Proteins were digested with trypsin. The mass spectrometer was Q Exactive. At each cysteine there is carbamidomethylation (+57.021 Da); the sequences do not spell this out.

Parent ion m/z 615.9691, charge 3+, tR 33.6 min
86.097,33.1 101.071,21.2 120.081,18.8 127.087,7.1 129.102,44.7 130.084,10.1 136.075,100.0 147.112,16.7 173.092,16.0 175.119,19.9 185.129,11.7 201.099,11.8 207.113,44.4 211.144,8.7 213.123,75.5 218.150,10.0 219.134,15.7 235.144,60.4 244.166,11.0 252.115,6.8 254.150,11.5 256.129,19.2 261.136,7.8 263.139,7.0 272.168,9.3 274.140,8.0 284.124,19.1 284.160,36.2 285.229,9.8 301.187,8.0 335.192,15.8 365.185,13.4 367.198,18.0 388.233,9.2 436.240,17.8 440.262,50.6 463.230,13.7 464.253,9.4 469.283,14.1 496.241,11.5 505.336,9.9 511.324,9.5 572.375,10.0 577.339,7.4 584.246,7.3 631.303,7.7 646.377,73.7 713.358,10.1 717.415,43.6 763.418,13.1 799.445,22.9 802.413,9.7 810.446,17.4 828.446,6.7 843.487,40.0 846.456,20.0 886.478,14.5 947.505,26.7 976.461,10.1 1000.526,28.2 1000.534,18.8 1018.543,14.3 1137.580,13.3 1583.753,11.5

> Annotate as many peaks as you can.
175.119 = y1+, 272.168 = y2+, 440.262 = y4+, 799.445 = y7+, 886.478 = y8+, 1000.526 = y9+, 1137.580 = y10+, 1583.753 = y14+, 263.139 = b2+, 235.144 = a2+, 254.150 = int(VGP), 284.124 = int(GPE), 136.075 = imm. Y

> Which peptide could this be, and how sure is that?
YVGPEYHNSPYVPAPR
Confidence: confident

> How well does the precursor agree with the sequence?
Against the calculated m/z of 615.9688, the error is +0.5 ppm.